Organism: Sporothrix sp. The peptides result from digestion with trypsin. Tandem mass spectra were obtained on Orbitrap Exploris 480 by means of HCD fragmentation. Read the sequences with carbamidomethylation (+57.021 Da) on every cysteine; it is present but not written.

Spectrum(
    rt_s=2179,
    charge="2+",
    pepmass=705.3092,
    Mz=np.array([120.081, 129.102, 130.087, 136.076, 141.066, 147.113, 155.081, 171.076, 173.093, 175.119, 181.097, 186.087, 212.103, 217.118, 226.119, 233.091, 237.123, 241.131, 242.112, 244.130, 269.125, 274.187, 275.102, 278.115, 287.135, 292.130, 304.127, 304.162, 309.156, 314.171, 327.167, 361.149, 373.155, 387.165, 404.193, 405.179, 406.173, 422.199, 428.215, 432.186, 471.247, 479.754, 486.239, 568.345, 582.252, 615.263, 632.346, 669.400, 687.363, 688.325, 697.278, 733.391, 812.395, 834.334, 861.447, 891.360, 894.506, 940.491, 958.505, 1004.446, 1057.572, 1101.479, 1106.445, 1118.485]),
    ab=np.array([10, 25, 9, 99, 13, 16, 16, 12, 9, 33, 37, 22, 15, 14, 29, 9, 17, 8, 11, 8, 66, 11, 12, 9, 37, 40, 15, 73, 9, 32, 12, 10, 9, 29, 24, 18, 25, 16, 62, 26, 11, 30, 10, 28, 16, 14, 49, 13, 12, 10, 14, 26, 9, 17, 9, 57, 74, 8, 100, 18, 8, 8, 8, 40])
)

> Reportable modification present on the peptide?
No, nothing to report.

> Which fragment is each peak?
175.119 → y1+
304.162 → y2+
582.252 → y4+
697.278 → y5+
834.334 → y6+
891.360 → y7+
1004.446 → y8+
1118.485 → y9+
292.130 → b2+
406.173 → b3+
1106.445 → b9+
287.135 → y2-NH3+
615.263 → y10-NH3++
275.102 → b2-NH3+
136.076 → imm(Y)

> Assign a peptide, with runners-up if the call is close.
YQNLGHDYDER [near certain, 99%]

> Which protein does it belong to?
Prohibitin (PHB1, A0ABP0AQ58, Sporothrix eucalyptigena), residues 106 to 116; it is shared, with other genes numbering 1.

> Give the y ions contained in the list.
y1, y2, y4, y5, y6, y7, y8 and y9.

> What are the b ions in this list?
b2, b3 and b9.